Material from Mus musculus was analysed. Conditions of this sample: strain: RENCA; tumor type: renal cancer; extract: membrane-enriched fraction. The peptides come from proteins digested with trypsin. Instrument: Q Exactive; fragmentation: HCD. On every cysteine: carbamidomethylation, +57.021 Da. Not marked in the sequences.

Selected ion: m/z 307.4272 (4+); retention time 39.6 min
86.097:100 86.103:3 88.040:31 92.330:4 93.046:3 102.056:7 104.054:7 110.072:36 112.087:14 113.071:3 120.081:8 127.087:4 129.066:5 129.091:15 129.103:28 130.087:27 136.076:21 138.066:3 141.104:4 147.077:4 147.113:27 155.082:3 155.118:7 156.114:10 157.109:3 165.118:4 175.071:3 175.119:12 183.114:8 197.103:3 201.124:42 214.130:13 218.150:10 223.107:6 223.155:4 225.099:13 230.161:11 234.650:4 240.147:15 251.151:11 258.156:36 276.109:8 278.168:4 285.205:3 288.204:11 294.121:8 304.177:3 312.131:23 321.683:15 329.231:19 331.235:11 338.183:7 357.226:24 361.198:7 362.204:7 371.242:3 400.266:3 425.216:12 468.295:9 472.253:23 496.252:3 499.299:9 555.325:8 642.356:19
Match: RTVDLSSHLAK - 99%
Mods: none
Elemental formula: C52H91N17O17
Backbone bonds with an ion: 9 of 10
Source protein: Dolichyl-diphosphooligosaccharide--protein glycosyltransferase subunit 1 (Rpn1, Q91YQ5)
Residues: 39-49
Observed mass: 1225.680 Da
Order not shown by the fragments: R1-T2
Explained peaks:
86.097: Imm-L/I
88.040: Imm-D
110.072: Imm-H
112.087: Imm-R-NH3
129.103: y1-H2O+
130.087: y1-NH3+
147.077: internal SS-CO
147.113: y1+
175.071: internal SS
197.103: internal SH-CO
201.124: y2-NH3+
218.150: y2+
223.155: internal HL-CO
225.099: internal SH
230.161: a2+
234.650: y4++
240.147: b2-H2O+
251.151: internal HL
258.156: b2+
278.168: y5++
294.121: internal SSH-H2O
312.131: internal SSH
321.683: y6++
329.231: a3+
331.235: y3+
338.183: internal SHL
357.226: b3+
425.216: internal LSSH
468.295: y4+
472.253: b4+
555.325: y5+
642.356: y6+